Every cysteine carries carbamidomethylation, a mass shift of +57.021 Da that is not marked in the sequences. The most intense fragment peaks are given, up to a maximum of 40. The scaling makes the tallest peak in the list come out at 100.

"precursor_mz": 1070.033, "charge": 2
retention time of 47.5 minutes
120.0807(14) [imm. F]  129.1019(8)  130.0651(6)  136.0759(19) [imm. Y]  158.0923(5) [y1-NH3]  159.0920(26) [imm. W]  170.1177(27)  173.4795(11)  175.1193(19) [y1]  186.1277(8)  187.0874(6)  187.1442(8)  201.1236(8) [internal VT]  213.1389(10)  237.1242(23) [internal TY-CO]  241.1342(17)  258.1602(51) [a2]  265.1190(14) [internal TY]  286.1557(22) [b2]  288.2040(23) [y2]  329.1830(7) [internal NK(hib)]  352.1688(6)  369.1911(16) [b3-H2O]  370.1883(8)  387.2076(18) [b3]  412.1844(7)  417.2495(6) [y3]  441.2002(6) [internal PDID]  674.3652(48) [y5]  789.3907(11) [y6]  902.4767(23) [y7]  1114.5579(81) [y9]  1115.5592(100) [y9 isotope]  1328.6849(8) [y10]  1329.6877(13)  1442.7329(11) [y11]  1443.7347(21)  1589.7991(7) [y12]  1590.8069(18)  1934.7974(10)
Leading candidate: WVTYFNK(hib)PDIDAWELR
Posterior probability: 0.90
Modifications: hydroxyisobutyrylation on K7
Molecular formula: C102H143N23O28
Calculated mass: 2138.0473 Da
Explained intensity: 75%
Source protein: Cytochrome c oxidase subunit 5A, mitochondrial (Cox5a, P12787)
Order taken from the database: W1-V2, P8-D9, A12-W13

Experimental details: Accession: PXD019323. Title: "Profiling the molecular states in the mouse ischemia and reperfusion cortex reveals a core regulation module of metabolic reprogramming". The sample was taken from Mus musculus. Enzyme: trypsin. Mass spectrometer: Q Exactive Plus. Fragmentation method: HCD.